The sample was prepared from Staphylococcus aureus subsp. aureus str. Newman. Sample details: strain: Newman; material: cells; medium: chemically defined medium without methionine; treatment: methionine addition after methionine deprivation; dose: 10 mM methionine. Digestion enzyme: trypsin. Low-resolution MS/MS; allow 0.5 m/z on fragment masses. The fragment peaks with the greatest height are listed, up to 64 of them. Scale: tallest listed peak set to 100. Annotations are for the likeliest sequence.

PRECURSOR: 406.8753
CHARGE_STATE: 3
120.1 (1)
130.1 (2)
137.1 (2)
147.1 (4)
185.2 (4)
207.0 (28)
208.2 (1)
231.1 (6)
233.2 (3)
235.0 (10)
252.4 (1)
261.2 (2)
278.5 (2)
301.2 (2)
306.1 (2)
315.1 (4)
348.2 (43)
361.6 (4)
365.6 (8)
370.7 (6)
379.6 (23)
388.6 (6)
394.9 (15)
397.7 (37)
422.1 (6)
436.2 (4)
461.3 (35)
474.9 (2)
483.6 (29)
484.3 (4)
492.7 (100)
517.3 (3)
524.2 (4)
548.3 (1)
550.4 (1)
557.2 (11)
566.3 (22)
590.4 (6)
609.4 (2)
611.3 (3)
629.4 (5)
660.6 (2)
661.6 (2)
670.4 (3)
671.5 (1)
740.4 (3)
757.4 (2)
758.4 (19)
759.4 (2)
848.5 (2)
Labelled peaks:
185.2 → y1 +R(+10.01)
348.2 → y2 +Y
461.3 → y3 +I
590.4 → y4 +E
848.5 → y6 +EE
492.7 → y7^2+ +K(+8.01)
566.3 → y8^2+ +F
235.0 → b2 +SF
629.4 → b5 +K(+8.01)EE
315.1 → b5^2+
758.4 → b6 +E
379.6 → b6^2+
436.2 → b7^2+ +I
611.3 → b5-H2O
740.4 → b6-H2O
370.7 → b6-H2O^2+
207.0 → a2
120.1 → imm(F)
759.4 → b6 M+1
Rank 1: SFK(+8.01)EEEIYR(+10.01)
Match probability: 99%
Modified residues: a heavy SILAC label on K3 and a heavy SILAC label on R9
Mass error: -0.5 ppm
Matched intensity: 65%
Cleavages seen: 7 of 8
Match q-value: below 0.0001
Protein: Glucose-6-phosphate 1-dehydrogenase (zwf, A0A0H3KGM7)
Protein's organism: Staphylococcus aureus
Neutral mass: 1217.604 Da
Order not shown by the fragments: none